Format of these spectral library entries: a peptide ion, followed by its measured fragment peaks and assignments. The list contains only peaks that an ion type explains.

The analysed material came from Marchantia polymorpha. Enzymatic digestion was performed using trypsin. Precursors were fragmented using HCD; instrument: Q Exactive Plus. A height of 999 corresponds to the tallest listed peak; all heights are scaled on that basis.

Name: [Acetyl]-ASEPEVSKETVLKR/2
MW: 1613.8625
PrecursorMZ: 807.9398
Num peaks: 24
102.055 114 E immonium
175.118 199 y1
199.071 95 internal-SE-18
199.106 37 internal-EP-28
201.087 97 b2
217.081 72 internal-SE
227.103 130 internal-EP
303.214 63 y2
312.117 186 b3-18
326.171 98 internal-PEV
330.129 59 b3
416.300 52 y3
530.327 84 y9^2
616.412 50 y5
643.375 999 y11^2
698.893 45 y12-18^2
745.461 75 y6
751.421 83 y13^2
798.930 157 p-18^2
799.419 119 p-17^2
873.553 81 y7
960.581 263 y8
1059.647 114 y9
1285.738 361 y11
Certainty: 99%

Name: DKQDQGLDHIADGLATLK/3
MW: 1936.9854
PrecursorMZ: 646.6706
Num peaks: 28
110.071 478 H immonium
129.102 999 y1-18
130.086 194 y1-17
147.112 452 y1
226.118 509 b2-18
244.129 254 b2
260.197 216 y2
361.245 121 y3
372.188 186 b3
519.235 472 b9^2
519.799 116 y10^2
575.775 138 b10^2
577.313 103 y11^2
608.324 154 y17^3
640.665 227 p-18^3
640.995 300 p-17^3
662.366 163 y13^2
717.410 252 y7
717.882 161 y14-17^2
783.909 388 y15^2
788.449 810 y8
830.906 99 b16-18^2
838.932 208 y16-18^2
839.428 357 y16-17^2
847.940 273 y16^2
900.409 232 b8
901.541 242 y9
1037.455 144 b9
Certainty: 99%

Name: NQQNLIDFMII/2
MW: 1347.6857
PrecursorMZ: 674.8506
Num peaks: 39
101.071 24 Q immonium
104.053 627 M immonium
120.081 999 F immonium
132.101 118 y1
217.136 117 internal-MI-28
226.082 31 b2-17
229.117 73 internal-ID
235.106 75 internal-DF-28
243.108 106 b2
245.131 86 internal-MI
245.185 462 y2
251.121 27 internal-FM-28
263.101 134 internal-DF
279.116 46 internal-FM
354.140 34 b3-17
356.191 134 internal-QNL
371.166 96 b3
376.184 34 internal-IDF
394.141 136 internal-DFM
468.182 30 b4-17
484.247 24 internal-QQNL
485.207 93 b4
507.224 42 internal-IDFM
570.298 26 a5
581.266 104 b5-17
598.292 339 b5
683.381 21 a6
694.350 94 b6-17
711.377 120 b6
808.387 27 b7-18
809.376 81 b7-17
826.403 579 b7
945.469 29 a8
955.456 54 b8-18
956.443 229 b8-17
973.469 267 b8
1086.497 29 b9-18
1087.485 116 b9-17
1104.511 114 b9
Certainty: 99%

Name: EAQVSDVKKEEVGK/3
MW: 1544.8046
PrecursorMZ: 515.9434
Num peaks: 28
101.071 303 Q immonium
102.055 102 a1
129.102 671 y1-18
130.087 75 y1-17
147.113 160 y1
173.092 174 a2
183.077 312 b2-18
200.103 160 internal-AQ
200.139 80 internal-QV-28
201.087 59 b2
204.134 217 y2
228.134 90 internal-QV
258.146 62 internal-KE
303.202 88 y3
311.135 616 b3-18
409.245 74 y7^2
458.776 324 y8^2
550.800 83 y10-18^2
559.806 999 y10^2
561.289 83 y5
600.333 88 y11-18^2
609.341 655 y11^2
664.364 100 y12-18^2
664.857 485 y12-17^2
673.371 129 y12^2
689.383 162 y6
708.884 79 y13^2
817.483 112 y7
Certainty: 99%

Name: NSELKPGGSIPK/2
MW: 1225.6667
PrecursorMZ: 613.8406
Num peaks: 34
101.108 27 K immonium
102.055 74 E immonium
129.102 435 y1-18
130.086 50 y1-17
147.113 232 y1
174.087 78 a2
184.071 49 b2-18
202.082 347 b2
226.154 180 y2-18
242.186 93 internal-LK
244.165 999 y2
299.134 37 internal-PGGS
313.113 81 b3-18
314.095 33 b3-17
331.124 376 b3
392.239 24 y8^2
412.217 118 internal-PGGSI
426.195 33 b4-18
444.208 155 b4
504.297 50 y10-18^2
513.302 43 y10^2
540.313 188 y6-18
556.818 95 y11^2
604.840 65 p-18^2
605.328 168 p-17^2
655.376 591 y7
783.472 172 y8
870.430 68 b9
896.554 125 y9
955.520 50 a10
965.504 63 b10-18
966.494 36 b10-17
983.513 182 b10
1025.597 63 y10
Certainty: 99%